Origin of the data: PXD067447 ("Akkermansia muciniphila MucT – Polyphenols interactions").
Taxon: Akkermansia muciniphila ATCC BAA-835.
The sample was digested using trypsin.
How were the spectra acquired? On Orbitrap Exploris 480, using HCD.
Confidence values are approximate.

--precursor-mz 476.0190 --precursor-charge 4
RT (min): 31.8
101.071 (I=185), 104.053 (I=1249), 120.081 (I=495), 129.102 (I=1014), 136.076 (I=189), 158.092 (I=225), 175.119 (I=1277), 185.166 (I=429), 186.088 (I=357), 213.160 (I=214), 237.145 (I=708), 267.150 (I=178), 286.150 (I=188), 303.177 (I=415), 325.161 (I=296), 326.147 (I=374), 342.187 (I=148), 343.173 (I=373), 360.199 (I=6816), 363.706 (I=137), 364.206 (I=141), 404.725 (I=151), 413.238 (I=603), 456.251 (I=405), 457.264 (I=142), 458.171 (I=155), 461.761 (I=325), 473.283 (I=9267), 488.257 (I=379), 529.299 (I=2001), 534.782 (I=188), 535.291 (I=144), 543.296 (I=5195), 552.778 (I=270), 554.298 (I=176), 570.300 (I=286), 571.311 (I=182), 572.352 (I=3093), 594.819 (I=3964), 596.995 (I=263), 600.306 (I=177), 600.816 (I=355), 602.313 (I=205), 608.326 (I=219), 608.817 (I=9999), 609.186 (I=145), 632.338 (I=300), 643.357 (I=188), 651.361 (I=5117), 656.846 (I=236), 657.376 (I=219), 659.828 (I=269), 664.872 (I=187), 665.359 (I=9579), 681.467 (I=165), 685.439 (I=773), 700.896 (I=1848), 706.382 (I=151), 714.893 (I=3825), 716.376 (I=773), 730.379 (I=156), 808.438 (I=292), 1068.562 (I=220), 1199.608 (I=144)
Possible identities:
1. NARLDRVPYMLVLGQR, very strong, 99%
Mods: none
Chemical formula: C83H141N27O22S
Error: +0.2 ppm
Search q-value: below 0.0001
Source protein: Threonine--tRNA ligase (thrS, B2UMJ4)
Position in protein: 573-588
Organism: Akkermansia muciniphila
Precursor neutral mass: 1900.047 Da
Fragment ions:
* 608.82 = b10²⁺
* 665.36 = b11²⁺
* 473.28 = y4
* 360.20 = y3
* 543.30 = b9²⁺
* 714.89 = b12²⁺
* 572.35 = y5
* 175.12 = y1
* 104.05 = imm. M
* 685.44 = y6
* 237.15 = y4²⁺
* 413.24 = b7²⁺
* 185.17 = int LV-CO
* 303.18 = y2
* 343.17 = y3-NH3
* 186.09 = b2
* 461.76 = b8²⁺
* 325.16 = b3-NH3
* 808.44 = b7-NH3
* 570.30 = b5
* 656.85 = b11-NH3²⁺
* 158.09 = a2
* 1068.56 = b9-NH3
* 213.16 = int LV
* 136.08 = imm. Y
* 534.78 = b9-NH3²⁺
* 286.15 = y2-NH3
* 101.07 = imm. Q
* 600.31 = b10-NH3²⁺
* 706.38 = b12-NH3²⁺
* 404.73 = b7-NH3²⁺
* 342.19 = b3
* 1199.61 = b10-NH3
* 363.71 = b6²⁺